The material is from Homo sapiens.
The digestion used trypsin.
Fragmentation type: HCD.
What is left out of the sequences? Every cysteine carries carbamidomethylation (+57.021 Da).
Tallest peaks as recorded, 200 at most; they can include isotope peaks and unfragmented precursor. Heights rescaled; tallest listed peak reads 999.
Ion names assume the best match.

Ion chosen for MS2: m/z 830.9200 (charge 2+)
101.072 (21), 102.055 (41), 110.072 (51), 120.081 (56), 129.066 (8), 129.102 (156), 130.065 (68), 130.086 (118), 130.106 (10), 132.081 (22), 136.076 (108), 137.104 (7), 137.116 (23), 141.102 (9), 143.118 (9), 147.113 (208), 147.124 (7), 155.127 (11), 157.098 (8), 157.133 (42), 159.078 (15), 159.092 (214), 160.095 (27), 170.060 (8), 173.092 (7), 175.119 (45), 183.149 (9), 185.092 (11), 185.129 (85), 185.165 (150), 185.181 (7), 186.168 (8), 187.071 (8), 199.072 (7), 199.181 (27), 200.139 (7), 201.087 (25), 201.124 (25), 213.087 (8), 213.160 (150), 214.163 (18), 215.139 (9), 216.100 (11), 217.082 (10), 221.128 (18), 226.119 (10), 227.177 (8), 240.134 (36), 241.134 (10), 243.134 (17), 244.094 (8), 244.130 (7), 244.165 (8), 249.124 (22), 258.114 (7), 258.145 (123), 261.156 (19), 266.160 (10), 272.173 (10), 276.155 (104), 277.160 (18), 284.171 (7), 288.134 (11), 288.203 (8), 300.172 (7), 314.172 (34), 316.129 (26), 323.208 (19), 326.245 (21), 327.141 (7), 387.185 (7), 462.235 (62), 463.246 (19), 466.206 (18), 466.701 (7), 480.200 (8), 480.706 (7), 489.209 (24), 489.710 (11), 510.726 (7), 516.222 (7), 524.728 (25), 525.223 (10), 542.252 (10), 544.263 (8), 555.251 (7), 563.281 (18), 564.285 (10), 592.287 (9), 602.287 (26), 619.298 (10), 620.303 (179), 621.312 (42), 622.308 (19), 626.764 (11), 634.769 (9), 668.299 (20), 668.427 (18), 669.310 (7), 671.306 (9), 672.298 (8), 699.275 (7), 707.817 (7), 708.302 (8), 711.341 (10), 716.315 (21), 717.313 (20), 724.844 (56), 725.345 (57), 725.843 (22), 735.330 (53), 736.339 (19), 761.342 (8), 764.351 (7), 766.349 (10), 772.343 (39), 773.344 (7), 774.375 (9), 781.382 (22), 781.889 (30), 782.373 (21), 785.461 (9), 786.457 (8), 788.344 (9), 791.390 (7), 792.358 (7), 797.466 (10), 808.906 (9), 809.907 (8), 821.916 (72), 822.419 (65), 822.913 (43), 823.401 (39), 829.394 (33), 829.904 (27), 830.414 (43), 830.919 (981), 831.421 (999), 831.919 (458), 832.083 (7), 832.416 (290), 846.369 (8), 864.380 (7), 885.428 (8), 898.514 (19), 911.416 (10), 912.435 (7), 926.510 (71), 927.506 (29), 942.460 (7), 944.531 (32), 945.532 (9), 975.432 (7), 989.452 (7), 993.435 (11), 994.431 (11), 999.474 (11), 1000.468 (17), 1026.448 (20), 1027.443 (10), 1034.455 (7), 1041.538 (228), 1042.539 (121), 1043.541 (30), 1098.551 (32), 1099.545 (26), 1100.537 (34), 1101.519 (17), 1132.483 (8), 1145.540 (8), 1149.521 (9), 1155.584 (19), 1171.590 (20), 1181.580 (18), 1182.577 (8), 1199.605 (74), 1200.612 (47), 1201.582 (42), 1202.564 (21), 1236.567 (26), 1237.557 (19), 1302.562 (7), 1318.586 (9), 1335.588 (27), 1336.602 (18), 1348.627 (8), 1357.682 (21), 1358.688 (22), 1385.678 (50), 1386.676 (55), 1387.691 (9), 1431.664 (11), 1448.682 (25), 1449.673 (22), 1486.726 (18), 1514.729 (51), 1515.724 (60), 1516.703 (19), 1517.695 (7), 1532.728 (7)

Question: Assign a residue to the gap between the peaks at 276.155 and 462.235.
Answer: Observed difference: 186.080. Matching residue: tryptophan (W). Residue mass: 186.079.

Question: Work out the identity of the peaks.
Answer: 147.11: y1+, 276.16: y2+, 462.24: y3+, 563.28: y4+, 620.30: y5+, 735.33: y6+, 864.38: y7+, 1149.52: y9+, 1335.59: y10+, 668.30: y10++, 1448.68: y11+, 724.84: y11++, 781.38: y12++, 213.16: b2+, 326.25: b3+, 668.43: b5+, 797.47: b6+, 926.51: b7+, 1041.54: b8+, 1098.55: b9+, 1199.61: b10+, 1385.68: b11+, 1514.73: b12+, 129.10: y1-H2O+, 130.09: y1-NH3+, 258.15: y2-H2O+, 846.37: y7-H2O+, 1132.48: y9-NH3+, 1431.66: y11-NH3+, 185.17: a2+, 898.51: a7+, 1357.68: a11+, 1486.73: a12+, 821.92: precursor-H2O++, 830.92: precursor++, 159.08: GT internal, 199.18: II-CO internal, 227.18: II internal, 288.13: TW internal, 300.17: IW internal, 316.13: WE internal, 102.06: imm E, 159.09: imm W, 130.11: y1-H2O+ iso1, 160.10: imm W iso1, 186.17: a2+ iso1, 214.16: b2+ iso1, 277.16: y2+ iso1, 564.29: y4+ iso1, 621.31: y5+ iso1, 725.35: y11++ iso1, 725.84: y11++ iso2, 736.34: y6+ iso1, 781.89: y12++ iso1, 822.42: precursor-H2O++ iso1, 831.42: precursor++ iso1, 831.92: precursor++ iso2, 832.42: precursor++ iso3, 927.51: b7+ iso1, 1042.54: b8+ iso1, 1043.54: b8+ iso2, 1099.55: b9+ iso1, 1200.61: b10+ iso1, 1336.60: y10+ iso1, 1358.69: a11+ iso1, 1386.68: b11+ iso1, 1387.69: b11+ iso2, 1449.67: y11+ iso1, 1515.72: b12+ iso1

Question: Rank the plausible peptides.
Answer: VIIWREEN(deam)GTWEK
Confidence: firm